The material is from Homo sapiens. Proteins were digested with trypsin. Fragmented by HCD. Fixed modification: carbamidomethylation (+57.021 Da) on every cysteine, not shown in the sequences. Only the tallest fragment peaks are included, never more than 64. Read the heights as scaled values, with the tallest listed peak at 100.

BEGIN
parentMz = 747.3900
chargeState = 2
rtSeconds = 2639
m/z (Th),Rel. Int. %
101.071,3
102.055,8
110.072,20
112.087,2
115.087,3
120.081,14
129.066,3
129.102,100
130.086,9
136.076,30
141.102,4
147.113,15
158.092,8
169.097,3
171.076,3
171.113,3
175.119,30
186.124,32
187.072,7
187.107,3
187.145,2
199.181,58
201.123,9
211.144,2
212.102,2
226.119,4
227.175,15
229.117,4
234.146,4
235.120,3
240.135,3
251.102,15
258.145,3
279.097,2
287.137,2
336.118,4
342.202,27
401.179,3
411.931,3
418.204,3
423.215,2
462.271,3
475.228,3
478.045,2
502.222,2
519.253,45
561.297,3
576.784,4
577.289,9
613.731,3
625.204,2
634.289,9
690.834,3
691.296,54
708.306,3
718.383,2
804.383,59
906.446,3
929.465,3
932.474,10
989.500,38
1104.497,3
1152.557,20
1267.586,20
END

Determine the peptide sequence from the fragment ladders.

At charge 2+, a precursor m/z of 747.3900 gives a neutral mass of 1492.765 Da.

From a start of water plus a proton (19.018), the y ions read from the C-terminal end:
y1 175.119: +156.101 = R
y3 418.204: +243.085 = tentatively D + Q, or E + N, or G + W, order unknown
y4 519.253: +101.049 = T
y6 691.296: +172.043 = tentatively D + G, order unknown
y7 804.383: +113.087 = L/I
y8 932.474: +128.091 = K
y9 989.500: +57.026 = G
y10 1152.557: +163.057 = Y
y11 1267.586: +115.029 = D
From the final y ion to the whole peptide (MH+): 226.19 = perhaps L/I + L/I

In the b series, reading runs from the N-terminus and begins at a proton (1.007):
b2 227.175: +226.168 = perhaps L/I + L/I
b3 342.202: +115.027 = D

These steps get as far as [gap 226.168]DYGKL[gap 172.043]T[gap 243.085]R, leaving the gaps open. Mass does not tell L from I, so L stands for either.

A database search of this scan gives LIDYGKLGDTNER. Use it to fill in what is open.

Gap 226.168 -> LI (226.168)
Gap 172.043 -> GD (172.048)
Gap 243.085 -> NE (243.086)
Whole peptide: calculated 1492.752 Da, measured 1492.765.

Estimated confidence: 90%
Fragment ions: {"175.119": "y1", "418.204": "y3", "519.253": "y4", "691.296": "y6", "804.383": "y7", "932.474": "y8", "989.500": "y9", "1152.557": "y10", "576.784": "y10^2", "1267.586": "y11", "690.834": "y12^2", "227.175": "b2", "342.202": "b3", "158.092": "y1-NH3", "287.137": "y2-NH3", "401.179": "y3-NH3", "502.222": "y4-NH3", "199.181": "a2", "171.113": "int LG", "186.124": "int GK", "201.123": "int ID-CO", "229.117": "int ID", "251.102": "int DY-CO", "279.097": "int DY", "336.118": "int DYG", "462.271": "int YGKL", "102.055": "immonium E", "112.087": "immonium R-NH3", "136.076": "immonium Y"}